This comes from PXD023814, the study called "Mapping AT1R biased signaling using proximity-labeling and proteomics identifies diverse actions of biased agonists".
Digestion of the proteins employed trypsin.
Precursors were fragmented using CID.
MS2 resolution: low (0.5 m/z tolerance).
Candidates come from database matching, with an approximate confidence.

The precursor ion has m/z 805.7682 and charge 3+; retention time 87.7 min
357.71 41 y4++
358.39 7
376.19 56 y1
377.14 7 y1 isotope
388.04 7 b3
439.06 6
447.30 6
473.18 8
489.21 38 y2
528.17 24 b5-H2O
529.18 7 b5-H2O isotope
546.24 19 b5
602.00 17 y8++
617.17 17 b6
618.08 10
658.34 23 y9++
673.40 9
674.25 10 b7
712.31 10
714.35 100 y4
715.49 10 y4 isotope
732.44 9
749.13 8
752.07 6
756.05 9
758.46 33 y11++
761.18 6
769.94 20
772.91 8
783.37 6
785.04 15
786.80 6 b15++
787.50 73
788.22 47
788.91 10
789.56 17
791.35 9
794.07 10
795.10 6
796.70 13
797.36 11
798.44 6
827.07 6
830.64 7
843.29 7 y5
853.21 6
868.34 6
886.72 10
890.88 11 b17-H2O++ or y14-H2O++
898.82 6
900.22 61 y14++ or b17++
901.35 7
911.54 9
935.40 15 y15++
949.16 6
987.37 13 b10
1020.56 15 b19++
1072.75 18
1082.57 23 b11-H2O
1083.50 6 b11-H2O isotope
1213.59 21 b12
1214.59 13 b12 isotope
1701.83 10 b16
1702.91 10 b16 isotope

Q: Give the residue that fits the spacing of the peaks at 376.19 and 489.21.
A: The gap equals 113.02 and corresponds to leucine or isoleucine (L/I), which has a residue mass of 113.08.

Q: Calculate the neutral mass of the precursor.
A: 2414.283 Da [(m/z − 1.00728) × 3].

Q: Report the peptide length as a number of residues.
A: It contains 20 residues.

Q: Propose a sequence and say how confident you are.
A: (+42.01)-MITSAAGIISLLDEDEPQLK(+229.16) (99%)